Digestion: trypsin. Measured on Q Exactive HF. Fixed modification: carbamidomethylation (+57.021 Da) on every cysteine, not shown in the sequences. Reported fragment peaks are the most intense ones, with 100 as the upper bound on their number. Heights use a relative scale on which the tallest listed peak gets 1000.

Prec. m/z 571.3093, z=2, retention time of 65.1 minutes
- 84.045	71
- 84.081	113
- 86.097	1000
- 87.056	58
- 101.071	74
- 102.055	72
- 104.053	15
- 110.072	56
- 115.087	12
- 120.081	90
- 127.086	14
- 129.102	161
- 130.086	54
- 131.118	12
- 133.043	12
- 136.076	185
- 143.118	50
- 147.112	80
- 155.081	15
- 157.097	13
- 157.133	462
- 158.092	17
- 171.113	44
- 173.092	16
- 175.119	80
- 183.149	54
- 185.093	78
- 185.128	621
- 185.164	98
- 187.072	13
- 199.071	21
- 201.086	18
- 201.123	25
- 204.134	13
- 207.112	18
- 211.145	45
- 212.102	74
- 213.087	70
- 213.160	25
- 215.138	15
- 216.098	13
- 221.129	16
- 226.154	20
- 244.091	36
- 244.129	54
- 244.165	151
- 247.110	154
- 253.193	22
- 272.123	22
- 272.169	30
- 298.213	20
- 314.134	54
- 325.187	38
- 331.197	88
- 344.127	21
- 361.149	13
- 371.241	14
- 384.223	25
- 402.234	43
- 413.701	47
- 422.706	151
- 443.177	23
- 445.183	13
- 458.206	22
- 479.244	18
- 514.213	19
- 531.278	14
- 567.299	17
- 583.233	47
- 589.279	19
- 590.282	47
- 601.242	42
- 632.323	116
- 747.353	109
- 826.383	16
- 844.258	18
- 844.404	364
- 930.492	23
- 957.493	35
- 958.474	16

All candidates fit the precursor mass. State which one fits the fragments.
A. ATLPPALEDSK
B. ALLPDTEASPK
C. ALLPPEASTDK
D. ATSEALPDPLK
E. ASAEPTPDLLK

B, peptide ALLPDTEASPK. Tally of matched b and y ions: 2 for A, 13 for B, 8 for C, 2 for D and 1 for E.

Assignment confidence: 0.99
Peak annotations: imm(E-H2O) (84.045); imm(K-NH3) (84.081); imm(L/I) (86.097); imm(E) (102.055); y1-H2O (129.102); y1-NH3 (130.086); y1 (147.112); int. SP-CO (157.097); a2 (157.133); int. EA-CO (173.092); int. LP-CO (183.149); int. SP (185.093); b2 (185.128); int. EA (201.086); int. LP (211.145); int. PD (213.087); y2-H2O (226.154); y2 (244.165); b3 (298.213); int. PDT (314.134); y3 (331.197); y4-H2O (384.223); y4 (402.234); y8-H2O 2+ (413.701); y8 2+ (422.706); int. PDTE (443.177); y9 2+ (479.244); int. PDTEA (514.213); y5 (531.278); int. PDTEAS (601.242); y6 (632.323); y7 (747.353); y8 (844.404); y9 (957.493)